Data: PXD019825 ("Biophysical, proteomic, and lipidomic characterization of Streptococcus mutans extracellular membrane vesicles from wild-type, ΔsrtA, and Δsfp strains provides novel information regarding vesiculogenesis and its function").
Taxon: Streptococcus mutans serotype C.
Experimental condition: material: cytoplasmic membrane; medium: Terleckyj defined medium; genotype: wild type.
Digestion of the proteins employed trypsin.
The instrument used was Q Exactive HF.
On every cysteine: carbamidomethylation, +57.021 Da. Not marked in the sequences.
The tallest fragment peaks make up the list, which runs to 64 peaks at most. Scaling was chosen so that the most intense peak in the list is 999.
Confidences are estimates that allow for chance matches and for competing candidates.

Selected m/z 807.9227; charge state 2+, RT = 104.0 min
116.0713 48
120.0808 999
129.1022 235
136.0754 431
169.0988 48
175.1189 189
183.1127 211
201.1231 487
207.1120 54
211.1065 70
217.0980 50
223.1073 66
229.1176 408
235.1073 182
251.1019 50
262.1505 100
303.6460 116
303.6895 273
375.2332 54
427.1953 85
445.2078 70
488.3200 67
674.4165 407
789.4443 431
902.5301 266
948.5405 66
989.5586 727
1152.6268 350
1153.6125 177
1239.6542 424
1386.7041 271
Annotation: 175.1189 is y1, 262.1505 is y2, 375.2332 is y3, 488.3200 is y4, 674.4165 is y6, 789.4443 is y7, 902.5301 is y8, 989.5586 is y9, 1152.6268 is y10, 1239.6542 is y11, 229.1176 is b2, 211.1065 is b2-18, 445.2078 is b4-18, 201.1231 is a2, 207.1120 is internal-FS-28, 217.0980 is internal-FS-18, 223.1073 is internal-SY-28, 235.1073 is internal-FS, 251.1019 is internal-SY, 120.0808 is immonium F, 136.0754 is immonium Y
Peptide: EVFSYSIDSVLLSR
Probability: 0.99
Theoretical neutral mass: 1613.8301 Da; Error: +0.5 ppm; Share of listed intensity explained: 79%; Bonds covered: 11 of 13; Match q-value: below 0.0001; Taxon: Streptococcus mutans